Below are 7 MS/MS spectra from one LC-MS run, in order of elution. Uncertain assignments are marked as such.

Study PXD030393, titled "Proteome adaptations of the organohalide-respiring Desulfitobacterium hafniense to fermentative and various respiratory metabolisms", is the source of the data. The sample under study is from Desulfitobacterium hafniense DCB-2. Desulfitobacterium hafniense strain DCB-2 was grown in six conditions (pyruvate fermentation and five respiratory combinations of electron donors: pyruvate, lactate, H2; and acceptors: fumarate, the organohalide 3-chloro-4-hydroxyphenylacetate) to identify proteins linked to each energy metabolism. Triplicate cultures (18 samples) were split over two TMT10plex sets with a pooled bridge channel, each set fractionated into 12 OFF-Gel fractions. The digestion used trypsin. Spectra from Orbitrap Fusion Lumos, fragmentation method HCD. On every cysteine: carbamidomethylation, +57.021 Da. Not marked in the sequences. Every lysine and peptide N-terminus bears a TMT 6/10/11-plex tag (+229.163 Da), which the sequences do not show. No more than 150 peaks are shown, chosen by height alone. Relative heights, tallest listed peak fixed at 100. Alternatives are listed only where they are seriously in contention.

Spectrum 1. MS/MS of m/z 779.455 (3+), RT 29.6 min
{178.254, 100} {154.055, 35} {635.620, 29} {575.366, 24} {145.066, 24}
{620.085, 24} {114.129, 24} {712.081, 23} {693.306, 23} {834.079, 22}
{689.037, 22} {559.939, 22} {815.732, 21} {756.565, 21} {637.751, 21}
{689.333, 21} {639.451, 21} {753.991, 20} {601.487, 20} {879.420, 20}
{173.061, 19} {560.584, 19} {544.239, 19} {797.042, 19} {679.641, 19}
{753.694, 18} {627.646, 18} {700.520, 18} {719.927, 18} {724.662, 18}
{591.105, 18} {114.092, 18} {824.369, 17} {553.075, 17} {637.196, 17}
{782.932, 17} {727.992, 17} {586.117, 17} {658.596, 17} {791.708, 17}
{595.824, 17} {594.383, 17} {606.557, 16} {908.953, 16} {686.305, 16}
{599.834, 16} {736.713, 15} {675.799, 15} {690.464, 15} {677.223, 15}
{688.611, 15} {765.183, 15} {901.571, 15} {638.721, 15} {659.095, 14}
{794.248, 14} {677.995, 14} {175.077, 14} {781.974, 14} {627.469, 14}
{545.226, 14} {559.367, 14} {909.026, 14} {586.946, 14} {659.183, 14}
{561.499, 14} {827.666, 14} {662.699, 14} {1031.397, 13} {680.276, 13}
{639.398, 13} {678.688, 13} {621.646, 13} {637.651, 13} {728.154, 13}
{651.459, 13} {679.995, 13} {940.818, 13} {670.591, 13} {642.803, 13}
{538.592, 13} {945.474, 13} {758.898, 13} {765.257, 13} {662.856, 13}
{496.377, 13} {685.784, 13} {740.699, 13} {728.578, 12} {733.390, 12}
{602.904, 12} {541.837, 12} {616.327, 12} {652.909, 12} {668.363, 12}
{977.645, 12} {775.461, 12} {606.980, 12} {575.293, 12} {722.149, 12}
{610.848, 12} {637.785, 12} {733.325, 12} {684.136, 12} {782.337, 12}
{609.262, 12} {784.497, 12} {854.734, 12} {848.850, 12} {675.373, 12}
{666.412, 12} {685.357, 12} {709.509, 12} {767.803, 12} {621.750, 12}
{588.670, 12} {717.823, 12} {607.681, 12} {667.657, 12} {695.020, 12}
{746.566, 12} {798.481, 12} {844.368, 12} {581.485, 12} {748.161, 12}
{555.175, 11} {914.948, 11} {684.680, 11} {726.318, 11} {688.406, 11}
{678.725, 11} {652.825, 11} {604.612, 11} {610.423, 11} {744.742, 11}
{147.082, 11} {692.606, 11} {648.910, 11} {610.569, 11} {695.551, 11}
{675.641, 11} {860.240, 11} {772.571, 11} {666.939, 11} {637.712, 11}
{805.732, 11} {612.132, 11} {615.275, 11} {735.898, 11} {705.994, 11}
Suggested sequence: none found

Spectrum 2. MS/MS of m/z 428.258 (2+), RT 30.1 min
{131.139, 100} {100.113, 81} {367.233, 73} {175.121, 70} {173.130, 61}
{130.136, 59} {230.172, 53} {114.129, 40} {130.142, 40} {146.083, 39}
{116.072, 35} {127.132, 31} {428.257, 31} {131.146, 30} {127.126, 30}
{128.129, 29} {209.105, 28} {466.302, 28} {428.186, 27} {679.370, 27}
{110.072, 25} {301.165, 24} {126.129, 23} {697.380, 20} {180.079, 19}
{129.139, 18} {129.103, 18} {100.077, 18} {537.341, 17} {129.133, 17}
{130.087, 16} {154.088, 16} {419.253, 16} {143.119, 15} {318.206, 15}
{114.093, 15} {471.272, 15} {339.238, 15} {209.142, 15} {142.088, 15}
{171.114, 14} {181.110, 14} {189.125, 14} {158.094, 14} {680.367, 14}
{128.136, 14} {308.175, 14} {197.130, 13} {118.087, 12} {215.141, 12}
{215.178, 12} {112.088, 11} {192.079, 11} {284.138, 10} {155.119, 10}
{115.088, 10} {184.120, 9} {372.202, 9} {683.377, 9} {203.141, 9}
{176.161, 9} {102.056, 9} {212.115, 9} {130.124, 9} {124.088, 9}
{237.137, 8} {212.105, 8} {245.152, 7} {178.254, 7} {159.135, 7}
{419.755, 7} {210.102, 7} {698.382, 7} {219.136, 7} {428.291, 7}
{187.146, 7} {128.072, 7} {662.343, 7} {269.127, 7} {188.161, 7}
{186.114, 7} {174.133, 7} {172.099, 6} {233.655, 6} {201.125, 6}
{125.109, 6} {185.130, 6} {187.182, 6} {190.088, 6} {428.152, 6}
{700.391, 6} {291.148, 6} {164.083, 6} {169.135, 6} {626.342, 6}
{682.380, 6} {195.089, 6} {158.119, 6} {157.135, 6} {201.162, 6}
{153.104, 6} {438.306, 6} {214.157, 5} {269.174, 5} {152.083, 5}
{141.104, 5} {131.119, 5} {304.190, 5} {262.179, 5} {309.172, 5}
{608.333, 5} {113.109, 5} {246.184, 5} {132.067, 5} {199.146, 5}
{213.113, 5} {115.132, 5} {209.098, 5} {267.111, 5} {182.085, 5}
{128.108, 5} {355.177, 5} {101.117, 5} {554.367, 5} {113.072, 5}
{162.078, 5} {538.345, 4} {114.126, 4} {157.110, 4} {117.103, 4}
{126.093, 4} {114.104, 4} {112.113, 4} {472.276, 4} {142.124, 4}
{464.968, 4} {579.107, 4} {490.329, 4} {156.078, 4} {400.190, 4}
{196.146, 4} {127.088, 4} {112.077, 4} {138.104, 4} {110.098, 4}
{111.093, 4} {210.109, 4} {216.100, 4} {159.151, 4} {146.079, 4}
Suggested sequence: no confident match

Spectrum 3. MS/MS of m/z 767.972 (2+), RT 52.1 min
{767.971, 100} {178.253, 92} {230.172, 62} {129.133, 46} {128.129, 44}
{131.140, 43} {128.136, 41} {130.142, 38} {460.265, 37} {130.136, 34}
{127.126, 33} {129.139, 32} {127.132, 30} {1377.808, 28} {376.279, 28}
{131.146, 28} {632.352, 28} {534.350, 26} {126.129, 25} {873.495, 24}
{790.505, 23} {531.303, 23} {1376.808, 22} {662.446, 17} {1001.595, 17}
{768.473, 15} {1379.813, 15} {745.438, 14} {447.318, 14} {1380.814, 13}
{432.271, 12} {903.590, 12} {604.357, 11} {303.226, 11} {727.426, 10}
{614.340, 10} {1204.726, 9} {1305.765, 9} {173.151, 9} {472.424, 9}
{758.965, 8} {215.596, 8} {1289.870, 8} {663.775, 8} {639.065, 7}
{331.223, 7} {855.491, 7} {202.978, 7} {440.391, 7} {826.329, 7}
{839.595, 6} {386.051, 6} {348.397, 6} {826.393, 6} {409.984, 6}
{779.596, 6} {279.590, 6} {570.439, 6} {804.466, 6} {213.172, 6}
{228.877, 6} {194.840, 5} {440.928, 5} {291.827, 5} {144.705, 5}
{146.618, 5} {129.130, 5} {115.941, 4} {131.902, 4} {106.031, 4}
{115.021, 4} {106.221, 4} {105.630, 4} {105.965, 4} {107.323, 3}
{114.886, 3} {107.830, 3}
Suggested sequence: none found

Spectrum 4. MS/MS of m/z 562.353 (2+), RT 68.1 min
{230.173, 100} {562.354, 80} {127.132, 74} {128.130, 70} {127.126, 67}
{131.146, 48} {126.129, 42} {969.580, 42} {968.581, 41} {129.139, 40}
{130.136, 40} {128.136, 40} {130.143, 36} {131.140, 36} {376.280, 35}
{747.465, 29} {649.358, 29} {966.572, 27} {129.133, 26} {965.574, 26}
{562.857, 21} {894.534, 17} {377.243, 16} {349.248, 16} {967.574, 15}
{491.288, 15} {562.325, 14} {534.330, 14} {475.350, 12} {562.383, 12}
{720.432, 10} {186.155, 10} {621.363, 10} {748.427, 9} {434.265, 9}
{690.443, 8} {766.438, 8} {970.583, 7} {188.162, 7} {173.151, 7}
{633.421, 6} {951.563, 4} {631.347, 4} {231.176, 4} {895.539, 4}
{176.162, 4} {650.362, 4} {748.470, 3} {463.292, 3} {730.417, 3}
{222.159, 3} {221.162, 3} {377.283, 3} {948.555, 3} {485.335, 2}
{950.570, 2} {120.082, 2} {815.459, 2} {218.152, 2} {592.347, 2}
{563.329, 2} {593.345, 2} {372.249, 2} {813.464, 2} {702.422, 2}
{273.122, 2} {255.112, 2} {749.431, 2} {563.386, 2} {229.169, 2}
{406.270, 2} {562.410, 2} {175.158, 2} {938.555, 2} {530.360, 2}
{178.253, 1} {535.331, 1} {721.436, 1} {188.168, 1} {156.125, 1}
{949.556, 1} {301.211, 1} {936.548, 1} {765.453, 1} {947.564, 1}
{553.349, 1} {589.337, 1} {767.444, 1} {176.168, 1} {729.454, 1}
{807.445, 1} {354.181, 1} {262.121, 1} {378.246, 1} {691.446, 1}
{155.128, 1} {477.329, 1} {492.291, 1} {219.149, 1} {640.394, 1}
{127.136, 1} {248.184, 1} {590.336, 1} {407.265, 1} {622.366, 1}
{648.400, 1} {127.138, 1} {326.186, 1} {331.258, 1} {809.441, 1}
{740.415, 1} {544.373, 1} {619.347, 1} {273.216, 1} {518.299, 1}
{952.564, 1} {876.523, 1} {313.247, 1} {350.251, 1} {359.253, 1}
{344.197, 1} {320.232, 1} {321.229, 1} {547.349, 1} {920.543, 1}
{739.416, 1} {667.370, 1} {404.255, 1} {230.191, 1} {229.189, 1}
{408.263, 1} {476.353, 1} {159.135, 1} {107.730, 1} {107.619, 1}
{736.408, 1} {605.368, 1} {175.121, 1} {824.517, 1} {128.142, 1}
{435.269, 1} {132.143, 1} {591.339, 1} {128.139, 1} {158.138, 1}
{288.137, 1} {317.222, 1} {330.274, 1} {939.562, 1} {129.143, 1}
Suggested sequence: FGGSLGK (0.30); other (0.70)
Identified fragments:
- F immonium, 120.082
- tag reporter, 126.129
- tag reporter, 127.126
- tag reporter, 127.132
- tag reporter, 127.136
- tag reporter, 127.138
- tag reporter, 128.130
- tag reporter, 128.136
- tag reporter, 128.139
- tag reporter, 128.142
- tag reporter, 129.133
- tag reporter, 129.139
- tag reporter, 129.143
- tag reporter, 130.136
- tag reporter, 130.143
- tag reporter, 131.140
- tag reporter, 131.146
- tag reporter isotope, 132.143
- whole tag, 230.173
- whole tag isotope, 231.176
- a1, 349.248
- a1 isotope, 350.251
- y1-NH3, 359.253
- y1, 376.280
- b1, 377.243
- y1 isotope, 377.283
- b1 isotope, 378.246
- a2, 406.270
- b2, 434.265
- b2 isotope, 435.269
- a3, 463.292
- b3, 491.288
- b3 isotope, 492.291
- precursor-H2O 2+, 553.349
- precursor 2+, 562.354
- precursor 2+ isotope, 562.857
- y4, 633.421
- y5, 690.443
- y5 isotope, 691.446
- a6, 720.432
- a6 isotope, 721.436
- y6-H2O, 729.454
- b6-H2O, 730.417
- y6, 747.465
- b6, 748.427
- y6 isotope, 748.470
- b6 isotope, 749.431

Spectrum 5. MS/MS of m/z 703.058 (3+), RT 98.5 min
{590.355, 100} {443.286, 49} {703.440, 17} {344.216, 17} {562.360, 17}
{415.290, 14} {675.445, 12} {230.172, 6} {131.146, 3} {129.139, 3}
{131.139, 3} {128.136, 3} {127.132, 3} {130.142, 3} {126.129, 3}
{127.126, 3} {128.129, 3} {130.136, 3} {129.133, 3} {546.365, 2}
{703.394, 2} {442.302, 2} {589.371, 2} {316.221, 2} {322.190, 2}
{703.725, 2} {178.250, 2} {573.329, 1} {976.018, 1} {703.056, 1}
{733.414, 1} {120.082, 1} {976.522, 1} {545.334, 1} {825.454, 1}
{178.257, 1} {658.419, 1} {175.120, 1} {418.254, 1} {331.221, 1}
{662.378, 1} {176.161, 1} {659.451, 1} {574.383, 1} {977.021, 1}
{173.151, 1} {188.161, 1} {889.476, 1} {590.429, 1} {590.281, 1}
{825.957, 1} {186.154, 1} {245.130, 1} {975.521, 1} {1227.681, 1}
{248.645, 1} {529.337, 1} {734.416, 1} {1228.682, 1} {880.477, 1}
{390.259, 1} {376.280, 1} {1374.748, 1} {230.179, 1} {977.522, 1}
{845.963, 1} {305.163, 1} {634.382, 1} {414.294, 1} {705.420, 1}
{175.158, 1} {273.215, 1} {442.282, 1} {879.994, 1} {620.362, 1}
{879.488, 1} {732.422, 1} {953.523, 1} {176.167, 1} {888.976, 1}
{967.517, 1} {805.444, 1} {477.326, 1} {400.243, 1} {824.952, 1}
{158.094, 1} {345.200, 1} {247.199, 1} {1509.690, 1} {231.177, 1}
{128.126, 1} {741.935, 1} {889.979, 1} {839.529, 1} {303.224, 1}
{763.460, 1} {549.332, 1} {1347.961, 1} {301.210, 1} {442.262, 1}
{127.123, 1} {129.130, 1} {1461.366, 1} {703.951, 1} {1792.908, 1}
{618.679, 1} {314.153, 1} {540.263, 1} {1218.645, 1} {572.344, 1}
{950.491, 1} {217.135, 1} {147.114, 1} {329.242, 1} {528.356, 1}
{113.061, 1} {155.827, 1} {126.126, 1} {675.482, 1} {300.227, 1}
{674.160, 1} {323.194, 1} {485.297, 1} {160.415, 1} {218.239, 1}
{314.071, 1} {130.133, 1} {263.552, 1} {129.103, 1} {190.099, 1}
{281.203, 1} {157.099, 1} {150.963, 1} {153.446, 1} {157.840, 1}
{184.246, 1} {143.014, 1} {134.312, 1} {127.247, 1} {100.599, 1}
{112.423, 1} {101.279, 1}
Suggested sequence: TSPFAFTGNKFEFR (0.60); other (0.40)
Identified fragments:
- F immonium, 120.082
- tag reporter, 126.126
- tag reporter, 126.129
- tag reporter, 127.123
- tag reporter, 127.126
- tag reporter, 127.132
- tag reporter, 128.126
- tag reporter, 128.129
- tag reporter, 128.136
- tag reporter, 129.130
- tag reporter, 129.133
- tag reporter, 129.139
- tag reporter, 130.133
- tag reporter, 130.136
- tag reporter, 130.142
- tag reporter, 131.139
- tag reporter, 131.146
- y1-NH3, 158.094
- y1, 175.120
- whole tag, 230.172
- whole tag isotope, 231.177
- a1, 303.224
- y2-NH3, 305.163
- y2, 322.190
- y2 isotope, 323.194
- b1, 331.221
- a2, 390.259
- b2-H2O, 400.243
- b2, 418.254
- b4, 662.378
- b5, 733.414
- b5 isotope, 734.416
- b6, 880.477
- y13 2+, 888.976
- y13 2+ isotope, 889.476
- y13 2+ 2nd isotope, 889.979
- y8, 1227.681
- y8 isotope, 1228.682
- y9, 1374.748

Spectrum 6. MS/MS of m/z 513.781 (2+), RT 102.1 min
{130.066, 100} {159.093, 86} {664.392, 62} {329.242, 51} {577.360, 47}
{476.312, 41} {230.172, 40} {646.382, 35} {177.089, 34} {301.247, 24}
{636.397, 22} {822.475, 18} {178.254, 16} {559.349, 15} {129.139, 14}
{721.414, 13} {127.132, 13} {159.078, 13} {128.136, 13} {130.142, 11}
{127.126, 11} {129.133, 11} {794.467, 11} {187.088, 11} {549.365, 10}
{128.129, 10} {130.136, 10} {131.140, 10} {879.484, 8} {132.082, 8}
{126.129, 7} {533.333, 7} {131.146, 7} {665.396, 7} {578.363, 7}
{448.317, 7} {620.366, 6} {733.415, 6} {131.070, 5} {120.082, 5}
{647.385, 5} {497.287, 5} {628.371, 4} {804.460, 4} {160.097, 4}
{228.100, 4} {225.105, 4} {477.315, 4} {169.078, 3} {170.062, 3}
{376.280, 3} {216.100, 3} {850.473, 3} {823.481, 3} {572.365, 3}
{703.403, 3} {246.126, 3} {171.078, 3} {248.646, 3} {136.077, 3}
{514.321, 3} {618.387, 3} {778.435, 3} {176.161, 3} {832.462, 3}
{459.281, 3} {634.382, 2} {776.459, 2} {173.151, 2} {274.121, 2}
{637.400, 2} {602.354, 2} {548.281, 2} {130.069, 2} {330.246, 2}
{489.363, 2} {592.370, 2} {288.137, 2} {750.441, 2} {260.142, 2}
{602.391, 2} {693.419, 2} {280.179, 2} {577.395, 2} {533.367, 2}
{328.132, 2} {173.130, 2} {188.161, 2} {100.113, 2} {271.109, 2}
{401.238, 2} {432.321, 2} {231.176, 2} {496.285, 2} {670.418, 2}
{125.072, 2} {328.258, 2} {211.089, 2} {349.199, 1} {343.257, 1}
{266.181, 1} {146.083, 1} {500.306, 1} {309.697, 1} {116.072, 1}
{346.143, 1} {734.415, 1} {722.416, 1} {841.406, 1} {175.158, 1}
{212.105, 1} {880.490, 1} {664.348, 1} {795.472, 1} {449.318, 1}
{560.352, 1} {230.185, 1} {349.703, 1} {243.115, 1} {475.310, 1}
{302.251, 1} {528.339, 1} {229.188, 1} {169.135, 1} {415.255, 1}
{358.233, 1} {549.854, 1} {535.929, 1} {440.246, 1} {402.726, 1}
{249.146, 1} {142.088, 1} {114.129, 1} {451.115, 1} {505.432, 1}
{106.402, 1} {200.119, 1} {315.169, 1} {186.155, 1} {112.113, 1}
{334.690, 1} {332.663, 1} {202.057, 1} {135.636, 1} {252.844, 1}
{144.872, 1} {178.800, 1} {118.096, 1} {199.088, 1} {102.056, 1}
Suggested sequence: no reliable match

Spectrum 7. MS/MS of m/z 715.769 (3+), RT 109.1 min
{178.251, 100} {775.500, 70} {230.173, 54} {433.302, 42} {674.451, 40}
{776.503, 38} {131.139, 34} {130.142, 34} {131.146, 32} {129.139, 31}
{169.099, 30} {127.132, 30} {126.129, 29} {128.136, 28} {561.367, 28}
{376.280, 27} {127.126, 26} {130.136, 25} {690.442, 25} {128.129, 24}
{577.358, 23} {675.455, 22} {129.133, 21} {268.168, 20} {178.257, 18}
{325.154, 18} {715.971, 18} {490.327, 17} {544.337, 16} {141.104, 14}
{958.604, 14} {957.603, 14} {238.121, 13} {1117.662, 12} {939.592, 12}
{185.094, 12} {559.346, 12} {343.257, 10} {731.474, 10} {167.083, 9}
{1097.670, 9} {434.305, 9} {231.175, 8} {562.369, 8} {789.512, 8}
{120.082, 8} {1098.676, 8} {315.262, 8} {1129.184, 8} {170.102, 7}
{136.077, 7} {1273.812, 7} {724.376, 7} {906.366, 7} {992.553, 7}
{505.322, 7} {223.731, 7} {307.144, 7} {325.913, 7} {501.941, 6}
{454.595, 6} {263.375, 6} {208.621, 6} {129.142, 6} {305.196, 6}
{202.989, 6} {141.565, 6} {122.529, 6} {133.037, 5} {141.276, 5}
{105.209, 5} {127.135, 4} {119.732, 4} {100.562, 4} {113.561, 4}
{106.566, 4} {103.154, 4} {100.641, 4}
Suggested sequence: no reliable match